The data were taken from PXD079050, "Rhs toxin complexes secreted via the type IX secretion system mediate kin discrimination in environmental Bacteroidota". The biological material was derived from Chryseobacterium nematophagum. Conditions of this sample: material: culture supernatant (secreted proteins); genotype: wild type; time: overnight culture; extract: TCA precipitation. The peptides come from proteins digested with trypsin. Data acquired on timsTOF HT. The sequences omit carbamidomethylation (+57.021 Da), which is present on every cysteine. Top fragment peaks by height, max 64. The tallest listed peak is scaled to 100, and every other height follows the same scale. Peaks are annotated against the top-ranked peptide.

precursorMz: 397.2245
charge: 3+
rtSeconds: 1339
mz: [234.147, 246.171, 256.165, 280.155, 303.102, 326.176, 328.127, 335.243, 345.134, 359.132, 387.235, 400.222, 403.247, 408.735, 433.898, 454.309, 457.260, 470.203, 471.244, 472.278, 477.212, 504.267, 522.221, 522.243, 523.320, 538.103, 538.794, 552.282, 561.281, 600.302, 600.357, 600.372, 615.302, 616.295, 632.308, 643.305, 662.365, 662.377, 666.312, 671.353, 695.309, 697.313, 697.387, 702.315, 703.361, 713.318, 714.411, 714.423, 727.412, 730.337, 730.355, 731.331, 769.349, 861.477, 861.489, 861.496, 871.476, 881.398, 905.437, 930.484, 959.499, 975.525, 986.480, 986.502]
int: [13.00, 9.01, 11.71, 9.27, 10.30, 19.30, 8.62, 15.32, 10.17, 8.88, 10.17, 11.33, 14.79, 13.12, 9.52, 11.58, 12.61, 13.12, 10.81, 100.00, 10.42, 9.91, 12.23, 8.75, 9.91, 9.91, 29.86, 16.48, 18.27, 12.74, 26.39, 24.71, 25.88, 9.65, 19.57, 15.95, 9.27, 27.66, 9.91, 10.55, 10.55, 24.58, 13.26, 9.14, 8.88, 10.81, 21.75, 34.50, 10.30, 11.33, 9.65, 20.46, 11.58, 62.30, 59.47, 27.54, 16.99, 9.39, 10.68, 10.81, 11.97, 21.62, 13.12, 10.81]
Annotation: 472.278 [y4], 477.212 [internal TNFN], 538.794 [y9^2], 600.372 [y5], 697.387 [y6-NH3], 714.411 [y6], 861.477 [y7], 975.525 [y8]
First choice: ITNFNKPEVK, probability 0.99
Chemical formula: C54H88N14O16
Calculated monoisotopic mass: 1188.6503 Da
Precursor error: +1.2 ppm
Bond coverage: 6 of 9
Neutral mass: 1188.652 Da
Order taken from the database: P7-K10